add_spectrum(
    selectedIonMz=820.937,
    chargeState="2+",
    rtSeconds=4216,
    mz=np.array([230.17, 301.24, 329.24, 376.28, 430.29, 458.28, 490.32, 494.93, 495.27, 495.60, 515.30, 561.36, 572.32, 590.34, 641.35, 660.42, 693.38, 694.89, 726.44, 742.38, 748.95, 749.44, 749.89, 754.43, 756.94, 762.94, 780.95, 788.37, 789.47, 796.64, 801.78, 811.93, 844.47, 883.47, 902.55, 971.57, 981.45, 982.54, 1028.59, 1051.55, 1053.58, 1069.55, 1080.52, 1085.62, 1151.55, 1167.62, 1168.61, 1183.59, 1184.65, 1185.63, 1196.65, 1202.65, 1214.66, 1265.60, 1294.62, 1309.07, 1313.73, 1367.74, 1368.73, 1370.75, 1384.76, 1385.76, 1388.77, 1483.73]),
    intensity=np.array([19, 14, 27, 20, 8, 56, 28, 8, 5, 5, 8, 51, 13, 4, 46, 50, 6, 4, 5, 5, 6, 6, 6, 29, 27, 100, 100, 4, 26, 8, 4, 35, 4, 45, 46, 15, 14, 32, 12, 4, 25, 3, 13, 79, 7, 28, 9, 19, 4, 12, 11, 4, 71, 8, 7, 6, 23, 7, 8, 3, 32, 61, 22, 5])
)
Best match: (tmt)-VEGGS(ph)LEVANK(tmt)
Posterior probability: 0.99
PTMs: a TMT 6/10/11-plex tag on the N-terminus, phosphorylation on S5 and a TMT 6/10/11-plex tag on K11
Elemental formula: C62[13C]8H120N15[15N]2O25P
Intensity explained: 63%
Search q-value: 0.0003
Protein's organism: Plasmodium falciparum
Precursor neutral mass: 1639.859 Da
Fragment matches: 376.28 (y1), 490.32 (y2), 561.36 (y3), 660.42 (y4), 789.47 (y5), 902.55 (y6), 1069.55 (y7), 1183.59 (y9), 329.24 (b1), 458.28 (b2), 515.30 (b3), 572.32 (b4), 981.45 (b7), 1080.52 (b8), 1151.55 (b9), 1265.60 (b10), 971.57 (y7-H3PO4), 1051.55 (y7-H2O), 1028.59 (y8-H3PO4), 1085.62 (y9-H3PO4), 1214.66 (y10-H3PO4), 1294.62 (y10-H2O), 641.35 (b5-H3PO4), 754.43 (b6-H3PO4), 883.47 (b7-H3PO4), 982.54 (b8-H3PO4), 1053.58 (b9-H3PO4), 1167.62 (b10-H3PO4), 301.24 (a1), 430.29 (a2), 811.93 (prec-H2O^2+), 230.17 (intact tag)

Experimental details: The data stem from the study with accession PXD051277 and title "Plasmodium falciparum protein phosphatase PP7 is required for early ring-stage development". The specimen is from Plasmodium falciparum 3D7. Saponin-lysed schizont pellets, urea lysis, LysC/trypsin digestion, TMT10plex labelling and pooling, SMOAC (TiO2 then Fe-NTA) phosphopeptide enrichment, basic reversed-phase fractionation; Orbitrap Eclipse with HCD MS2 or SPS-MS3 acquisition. Sample details: strain: 3D7 DiCre PP7-HA:loxP; material: schizonts (saponin-lysed parasite pellet); medium: RPMI 1640 with Albumax II in human erythrocytes; extract: SMOAC phosphopeptide enrichment, basic reversed-phase fractionation; tmt channels: vehicle (DMSO) vs rapamycin-induced PP7 disruption, 5 each; fraction: fraction 4. The enzyme used for digestion was trypsin. Mass spectrometer: Orbitrap Eclipse. Fragmentation method: CID.